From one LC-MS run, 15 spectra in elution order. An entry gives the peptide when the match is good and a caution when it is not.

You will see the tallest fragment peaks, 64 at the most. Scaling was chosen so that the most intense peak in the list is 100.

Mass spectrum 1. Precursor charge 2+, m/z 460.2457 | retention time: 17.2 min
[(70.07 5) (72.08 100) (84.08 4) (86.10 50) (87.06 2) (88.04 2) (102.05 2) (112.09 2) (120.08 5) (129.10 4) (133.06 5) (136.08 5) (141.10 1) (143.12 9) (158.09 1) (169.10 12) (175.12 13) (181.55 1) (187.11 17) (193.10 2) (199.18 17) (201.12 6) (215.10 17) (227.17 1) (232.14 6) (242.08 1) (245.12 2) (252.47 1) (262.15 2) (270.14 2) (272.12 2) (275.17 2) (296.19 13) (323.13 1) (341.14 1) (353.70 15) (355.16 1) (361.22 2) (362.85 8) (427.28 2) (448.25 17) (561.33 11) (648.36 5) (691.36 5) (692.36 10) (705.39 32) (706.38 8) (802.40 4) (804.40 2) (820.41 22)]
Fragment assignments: V immonium 72.08, L/I immonium 86.10, R-NH3 immonium 112.09, y1-NH3+ 158.09, y1+ 175.12, a2+ 187.11, internal SL 201.12, b2+ 215.10, y2-NH3+ 245.12, y2+ 262.15, b3+ 272.12, b4-H2O+ 341.14, y3+ 361.22, y4+ 448.25, y5+ 561.33, y6+ 648.36, y7+ 705.39, y8-H2O+ 802.40, y8+ 820.41
Peptide candidates: {"VN(+0.98)GSLSVSR": "near certain, 99%"}
Modifications: deamidation on N2; Formula: C37H66N12O15; Mass error: -0.2 ppm; Intensity explained: 67%; Backbone bonds with an ion: 8 of 8; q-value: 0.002; Measured neutral mass: 918.477 Da

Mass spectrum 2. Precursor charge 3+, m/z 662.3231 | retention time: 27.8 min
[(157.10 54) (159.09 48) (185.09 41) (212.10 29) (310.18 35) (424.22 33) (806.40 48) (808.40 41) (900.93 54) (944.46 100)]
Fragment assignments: a2+ 157.10, W immonium 159.09, b2+ 185.09, internal PN 212.10, y2+ 310.18, y3+ 424.22, y7+ 806.40, y15++ 900.93, y16++ 944.46
Peptide candidates: {"PSWESRPQPNPGEVNYK": "very likely, 90%"}
Modifications: none; Formula: C88H129N25O28; Mass error: +1.8 ppm; Intensity explained: 92%; Backbone bonds with an ion: 5 of 16; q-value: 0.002; Measured neutral mass: 1983.947 Da

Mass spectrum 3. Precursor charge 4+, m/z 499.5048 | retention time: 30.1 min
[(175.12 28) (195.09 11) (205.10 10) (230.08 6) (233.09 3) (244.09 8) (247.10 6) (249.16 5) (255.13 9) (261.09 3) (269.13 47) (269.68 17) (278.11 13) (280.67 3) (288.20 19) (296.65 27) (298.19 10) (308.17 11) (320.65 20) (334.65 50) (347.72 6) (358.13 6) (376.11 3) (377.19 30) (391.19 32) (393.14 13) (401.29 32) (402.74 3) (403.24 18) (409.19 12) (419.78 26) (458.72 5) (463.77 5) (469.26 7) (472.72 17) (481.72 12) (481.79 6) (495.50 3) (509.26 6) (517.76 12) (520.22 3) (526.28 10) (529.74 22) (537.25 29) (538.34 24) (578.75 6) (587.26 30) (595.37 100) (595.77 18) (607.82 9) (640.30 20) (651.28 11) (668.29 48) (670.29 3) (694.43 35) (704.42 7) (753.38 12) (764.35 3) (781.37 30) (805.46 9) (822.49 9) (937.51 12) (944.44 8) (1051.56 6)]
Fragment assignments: y1+ 175.12, internal GH 195.09, b3++ 205.10, internal ND 230.08, internal DQ 244.09, b4++ 269.13, y4++ 269.68, internal YN 278.11, y2+ 288.20, y5++ 298.19, internal GHL 308.17, b5++ 334.65, y6++ 347.72, internal NDQ 358.13, b6++ 391.19, internal YND 393.14, y3+ 401.29, y7-NH3++ 403.24, b3+ 409.19, y8++ 469.26, b7++ 472.72, a4+ 509.26, b4-NH3+ 520.22, y9++ 526.28, b8++ 529.74, b4+ 537.25, y4+ 538.34, b9-NH3++ 578.75, b9++ 587.26, y5+ 595.37, y10++ 607.82, a5+ 640.30, b10++ 651.28, b5+ 668.29, y6+ 694.43, a6+ 753.38, b6-NH3+ 764.35, b6+ 781.37, y7-NH3+ 805.46, y7+ 822.49, y8+ 937.51, b7+ 944.44, y9+ 1051.56
Peptide candidates: {"HRDQMIYNDQVGHLLR": "likely, 75%"}
Measured neutral mass: 1993.990 Da

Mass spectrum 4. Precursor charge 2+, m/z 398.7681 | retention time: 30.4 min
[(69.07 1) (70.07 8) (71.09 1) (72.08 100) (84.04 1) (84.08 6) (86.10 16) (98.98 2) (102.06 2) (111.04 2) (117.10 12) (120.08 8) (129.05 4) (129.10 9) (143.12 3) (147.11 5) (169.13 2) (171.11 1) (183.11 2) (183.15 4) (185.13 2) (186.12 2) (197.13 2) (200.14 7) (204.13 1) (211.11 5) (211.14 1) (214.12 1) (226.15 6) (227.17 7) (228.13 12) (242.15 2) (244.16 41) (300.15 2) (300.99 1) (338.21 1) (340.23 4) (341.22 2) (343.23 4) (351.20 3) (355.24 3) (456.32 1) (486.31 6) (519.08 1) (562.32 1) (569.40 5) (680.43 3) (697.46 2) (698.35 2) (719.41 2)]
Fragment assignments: P immonium 70.07, V immonium 72.08, Q-NH3 immonium 84.04, K-NH3 immonium 84.08, L/I immonium 86.10, y1-H2O+ 129.10, y1+ 147.11, internal VP-CO 169.13, internal VP 197.13, a2+ 200.14, b2-NH3+ 211.11, y2-H2O+ 226.15, internal LL 227.17, b2+ 228.13, internal QL 242.15, y2+ 244.16, b3+ 341.22, y3+ 343.23, internal QLL 355.24, y4+ 456.32, y5+ 569.40, y6-NH3+ 680.43, y6+ 697.46
Peptide candidates: {"VQLLVPK": "near certain, 99%"}
Modifications: none; Formula: C38H69N9O9; Mass error: -0.2 ppm; Intensity explained: 78%; Backbone bonds with an ion: 6 of 6; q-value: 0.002; Measured neutral mass: 795.522 Da

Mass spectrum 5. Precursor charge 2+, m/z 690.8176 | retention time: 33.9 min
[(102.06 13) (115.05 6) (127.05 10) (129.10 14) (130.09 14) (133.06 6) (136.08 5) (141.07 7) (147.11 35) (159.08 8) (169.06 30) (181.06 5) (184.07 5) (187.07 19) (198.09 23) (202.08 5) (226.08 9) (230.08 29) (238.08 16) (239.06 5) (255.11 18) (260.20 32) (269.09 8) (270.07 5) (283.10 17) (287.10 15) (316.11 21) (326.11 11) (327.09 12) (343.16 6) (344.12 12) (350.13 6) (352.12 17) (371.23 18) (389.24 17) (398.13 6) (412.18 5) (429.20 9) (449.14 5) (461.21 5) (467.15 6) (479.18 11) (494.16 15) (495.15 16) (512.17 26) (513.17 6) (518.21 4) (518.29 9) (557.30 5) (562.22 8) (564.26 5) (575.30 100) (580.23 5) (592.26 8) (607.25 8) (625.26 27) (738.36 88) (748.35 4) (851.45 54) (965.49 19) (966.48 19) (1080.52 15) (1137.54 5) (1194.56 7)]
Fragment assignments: a1+ 102.06, internal GG 115.05, y1-H2O+ 129.10, y1-NH3+ 130.09, Y immonium 136.08, y1+ 147.11, a2+ 159.08, b2-H2O+ 169.06, b2+ 187.07, internal N(+0.98)N-CO 202.08, b3-H2O+ 226.08, internal N(+0.98)N 230.08, y2+ 260.20, b4-H2O+ 283.10, internal GN(+0.98)N 287.10, internal GEE 316.11, internal N(+0.98)NL 343.16, internal GGN(+0.98)N 344.12, internal YGE 350.13, y3-H2O+ 371.23, y3+ 389.24, b5-H2O+ 398.13, internal GEEL 429.20, internal YGEE 479.18, b6-H2O+ 512.17, y4+ 518.29, y5+ 575.30, b7-H2O+ 625.26, y6+ 738.36, y7+ 851.45, y8+ 965.49, y9+ 1080.52, y10+ 1137.54, y11+ 1194.56
Peptide candidates: {"EGGGN(+0.98)NLYGEELK": "likely, 70%", "EGGGNN(+0.98)LYGEELK": "long shot, 30%"}
Measured neutral mass: 1379.621 Da

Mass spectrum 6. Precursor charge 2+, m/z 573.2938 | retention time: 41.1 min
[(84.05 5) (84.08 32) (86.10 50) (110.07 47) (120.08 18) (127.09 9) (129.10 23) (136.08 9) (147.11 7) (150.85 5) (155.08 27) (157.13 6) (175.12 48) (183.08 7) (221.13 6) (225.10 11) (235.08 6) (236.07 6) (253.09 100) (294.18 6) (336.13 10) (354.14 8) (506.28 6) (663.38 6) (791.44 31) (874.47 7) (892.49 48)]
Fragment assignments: L/I immonium 86.10, H immonium 110.07, F immonium 120.08, y1+ 175.12, a2+ 225.10, b2-H2O+ 235.08, b2+ 253.09, b3-H2O+ 336.13, b3+ 354.14, y9-H2O++ 506.28, y5+ 663.38, y7+ 791.44, y8-H2O+ 874.47, y8+ 892.49
Peptide candidates: {"DHTGAFLIDR via the M+1 peak": "likely, 80%"}
Measured neutral mass: 1144.573 Da (M+1 peak)

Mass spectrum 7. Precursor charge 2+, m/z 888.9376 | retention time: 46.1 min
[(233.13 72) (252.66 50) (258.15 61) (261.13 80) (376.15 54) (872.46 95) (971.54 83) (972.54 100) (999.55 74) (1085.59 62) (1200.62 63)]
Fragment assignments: a2+ 233.13, y2-NH3+ 258.15, b2+ 261.13, b3+ 376.15, y8+ 872.46, y9+ 971.54, y9+ isotope 972.54
Peptide candidates: {"M(+15.99)LDAEDIVGTARPDQK via the M+2 peak": "very likely, 90%"}
Modifications: oxidation on M1; Formula: C73H123N21O28S; Intensity explained: 69%; Backbone bonds with an ion: 4 of 15; Measured neutral mass: 1775.861 Da (M+2 peak)

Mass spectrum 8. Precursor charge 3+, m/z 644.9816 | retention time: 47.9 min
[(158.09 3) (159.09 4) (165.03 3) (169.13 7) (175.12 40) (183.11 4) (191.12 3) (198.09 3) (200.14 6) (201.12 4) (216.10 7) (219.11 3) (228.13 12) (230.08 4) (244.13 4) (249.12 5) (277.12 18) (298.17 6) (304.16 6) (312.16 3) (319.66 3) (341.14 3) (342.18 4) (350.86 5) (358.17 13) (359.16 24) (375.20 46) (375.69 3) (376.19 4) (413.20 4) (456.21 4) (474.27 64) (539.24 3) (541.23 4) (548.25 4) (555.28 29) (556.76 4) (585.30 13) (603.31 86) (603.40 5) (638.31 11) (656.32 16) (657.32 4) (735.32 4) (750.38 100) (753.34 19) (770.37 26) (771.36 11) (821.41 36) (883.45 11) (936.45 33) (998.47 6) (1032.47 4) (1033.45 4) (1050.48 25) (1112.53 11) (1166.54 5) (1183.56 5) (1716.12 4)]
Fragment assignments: y1-NH3+ 158.09, y1+ 175.12, internal VT-H2O 183.11, internal AF-CO 191.12, internal TN-H2O 198.09, internal NL-CO 200.14, internal VT 201.12, internal TN 216.10, internal AF 219.11, internal NL 228.13, internal NN(+0.98) 230.08, b2+ 244.13, internal FE-CO 249.12, internal FE 277.12, y2+ 304.16, b6-H2O++ 319.66, b3-H2O+ 341.14, internal NLN 342.18, y3-NH3+ 358.17, b3+ 359.16, y3+ 375.20, y6++ 375.69, internal DPVT 413.20, b4+ 456.21, y4+ 474.27, b10-NH3++ 548.25, b5+ 555.28, b10++ 556.76, y5-H2O+ 585.30, y5+ 603.31, b6-H2O+ 638.31, b6+ 656.32, y6+ 750.38, b7-NH3+ 753.34, b7+ 770.37, b14-NH3++ 771.36, y7+ 821.41, b8+ 883.45, y8+ 936.45, y9-H2O+ 1032.47, y9-NH3+ 1033.45, y9+ 1050.48, b10+ 1112.53, b11-NH3+ 1166.54, b11+ 1183.56
Peptide candidates: {"KDDPVTNLNN(+0.98)AFEVAER": "toss-up, 55%", "KDDPVTNLN(+0.98)NAFEVAER": "toss-up, 40%"}
Measured neutral mass: 1931.923 Da

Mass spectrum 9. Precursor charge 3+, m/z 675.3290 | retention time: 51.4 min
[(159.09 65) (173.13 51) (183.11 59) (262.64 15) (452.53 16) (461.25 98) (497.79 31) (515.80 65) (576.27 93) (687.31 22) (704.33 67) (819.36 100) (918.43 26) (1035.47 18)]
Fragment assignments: W immonium 159.09, y4+ 461.25, y5+ 576.27, y6-NH3+ 687.31, y6+ 704.33, y7+ 819.36, y8+ 918.43
Peptide candidates: {"WLQLAETTYVDQN(+0.98)GQTR": "very likely, 90%"}
Modifications: deamidation on N13; Formula: C88H134N24O31; Mass error: +0.2 ppm; Intensity explained: 65%; Backbone bonds with an ion: 5 of 16; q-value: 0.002; Measured neutral mass: 2022.965 Da

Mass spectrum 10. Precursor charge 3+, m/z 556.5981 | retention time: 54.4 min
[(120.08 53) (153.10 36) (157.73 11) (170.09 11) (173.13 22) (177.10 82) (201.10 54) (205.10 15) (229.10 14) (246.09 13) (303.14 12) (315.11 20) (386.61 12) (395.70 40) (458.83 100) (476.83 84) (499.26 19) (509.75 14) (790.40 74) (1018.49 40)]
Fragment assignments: F immonium 120.08, a2+ 177.10, internal PM-CO 201.10, b2+ 205.10, internal PM 229.10, internal NM 246.09, y2+ 303.14, y7++ 395.70, y4+ 499.26, y9++ 509.75, y7+ 790.40, y9+ 1018.49
Peptide candidates: {"GFNMSIPMPGHPVHF": "very likely, 90%"}
Modifications: none; Formula: C77H110N20O18S2; Mass error: -1.4 ppm; Intensity explained: 59%; Backbone bonds with an ion: 5 of 14; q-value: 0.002; Measured neutral mass: 1666.772 Da; Cleavage: one end was not made by the enzyme

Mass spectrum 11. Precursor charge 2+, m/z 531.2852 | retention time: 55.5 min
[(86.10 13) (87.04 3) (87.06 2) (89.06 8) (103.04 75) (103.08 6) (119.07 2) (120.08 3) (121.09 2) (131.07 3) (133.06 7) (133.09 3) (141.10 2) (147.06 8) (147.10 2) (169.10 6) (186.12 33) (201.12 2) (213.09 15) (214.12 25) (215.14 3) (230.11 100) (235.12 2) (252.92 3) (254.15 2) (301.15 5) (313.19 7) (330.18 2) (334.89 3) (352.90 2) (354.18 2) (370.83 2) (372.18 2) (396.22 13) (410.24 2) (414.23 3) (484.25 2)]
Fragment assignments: L/I immonium 86.10, a1+ 87.06, F immonium 120.08, y1+ 133.06, internal AP-CO 141.10, internal AP 169.10, a2+ 186.12, internal VT 201.12, y2-NH3+ 213.09, b2+ 214.12, internal TI 215.14, y2+ 230.11, y3+ 301.15, b3+ 313.19, b4-H2O+ 396.22, b4+ 414.23
Peptide candidates: {"NVVTIFSAPN": "near certain, 99%"}
Modifications: none; Formula: C48H76N12O15; Mass error: +0.5 ppm; Intensity explained: 64%; Backbone bonds with an ion: 6 of 9; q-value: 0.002; Measured neutral mass: 1060.556 Da; Cleavage: one end was not made by the enzyme

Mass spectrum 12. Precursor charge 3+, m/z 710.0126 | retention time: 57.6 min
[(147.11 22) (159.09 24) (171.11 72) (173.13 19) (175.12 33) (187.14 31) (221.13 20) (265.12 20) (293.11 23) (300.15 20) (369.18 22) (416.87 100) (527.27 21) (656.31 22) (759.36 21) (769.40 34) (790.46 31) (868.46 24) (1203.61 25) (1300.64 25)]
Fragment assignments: b2+ 171.11, y1+ 175.12, internal EY-CO 265.12, internal EY 293.11, b3+ 300.15, y4+ 527.27, y5+ 656.31, y14++ 759.36, y6+ 769.40, y7+ 868.46
Peptide candidates: {"AVEYFFASDASAVIEHTNR via the M+1 peak": "very likely, 90%"}
Modifications: none; Formula: C95H139N25O31; Intensity explained: 48%; Backbone bonds with an ion: 8 of 18; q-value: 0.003; Measured neutral mass: 2127.016 Da (M+1 peak)

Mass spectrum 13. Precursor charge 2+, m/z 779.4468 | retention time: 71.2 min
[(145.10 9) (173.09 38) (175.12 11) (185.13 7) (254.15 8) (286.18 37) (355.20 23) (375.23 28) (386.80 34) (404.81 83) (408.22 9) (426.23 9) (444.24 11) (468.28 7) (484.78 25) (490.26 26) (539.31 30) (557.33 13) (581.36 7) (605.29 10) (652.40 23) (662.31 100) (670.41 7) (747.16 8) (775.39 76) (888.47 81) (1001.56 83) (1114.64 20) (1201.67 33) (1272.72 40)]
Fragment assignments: a2+ 145.10, b2+ 173.09, y1+ 175.12, internal AI 185.13, b3+ 286.18, y3+ 375.23, b5-H2O+ 426.23, b5+ 444.24, y4+ 490.26, b6-H2O+ 539.31, b6+ 557.33, y5+ 605.29, b7-H2O+ 652.40, y6+ 662.31, b7+ 670.41, y7+ 775.39, y8+ 888.47, y9+ 1001.56, y10+ 1114.64, y11+ 1201.67, y12+ 1272.72
Peptide candidates: {"TAIASLLILGDDLSR": "near certain, 99%"}
Modifications: none; Formula: C68H120N18O23; Mass error: +1.1 ppm; Intensity explained: 77%; Backbone bonds with an ion: 12 of 14; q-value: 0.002; Measured neutral mass: 1556.879 Da; Cleavage: one end was not made by the enzyme

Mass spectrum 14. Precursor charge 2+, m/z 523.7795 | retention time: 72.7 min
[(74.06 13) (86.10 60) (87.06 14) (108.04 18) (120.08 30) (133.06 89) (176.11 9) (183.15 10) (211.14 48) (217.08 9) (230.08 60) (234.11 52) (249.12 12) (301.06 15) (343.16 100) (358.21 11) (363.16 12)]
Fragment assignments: T immonium 74.06, L/I immonium 86.10, a1+ 87.06, F immonium 120.08, y1+ 133.06, internal IP-CO 183.15, internal IP 211.14, y2-NH3+ 217.08, b2+ 230.08, y2+ 234.11, internal FT 249.12, b3+ 343.16, internal PLF 358.21, y3-H2O+ 363.16
Peptide candidates: {"NDLIPLFTN": "near certain, 98%"}
Modifications: none; Formula: C48H75N11O15; Mass error: +0.0 ppm; Intensity explained: 92%; Backbone bonds with an ion: 4 of 8; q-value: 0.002; Measured neutral mass: 1045.544 Da; Cleavage: one end was not made by the enzyme

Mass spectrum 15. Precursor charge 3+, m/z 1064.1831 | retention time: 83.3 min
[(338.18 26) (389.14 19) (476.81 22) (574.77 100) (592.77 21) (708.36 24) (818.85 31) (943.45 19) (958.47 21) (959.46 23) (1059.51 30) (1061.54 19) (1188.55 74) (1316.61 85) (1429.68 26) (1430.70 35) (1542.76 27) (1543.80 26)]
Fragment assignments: y2+ 338.18, y5+ 708.36, b9+ 943.45, y7+ 958.47, y8+ 1059.51, y9+ 1188.55, b12+ 1316.61, y11+ 1429.68, y12+ 1542.76
Peptide candidates: {"TNQQTAGLEIMEQMALLQETSYEQLYR via the M+2 peak": "very likely, 90%"}
Modifications: none; Formula: C136H218N36O48S2; Intensity explained: 53%; Backbone bonds with an ion: 9 of 26; Measured neutral mass: 3189.527 Da (M+2 peak)

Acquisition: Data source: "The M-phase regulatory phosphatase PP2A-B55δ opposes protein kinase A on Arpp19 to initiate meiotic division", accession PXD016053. The sample was prepared from Xenopus laevis. enzyme=trypsin. Instrument | Q Exactive Plus.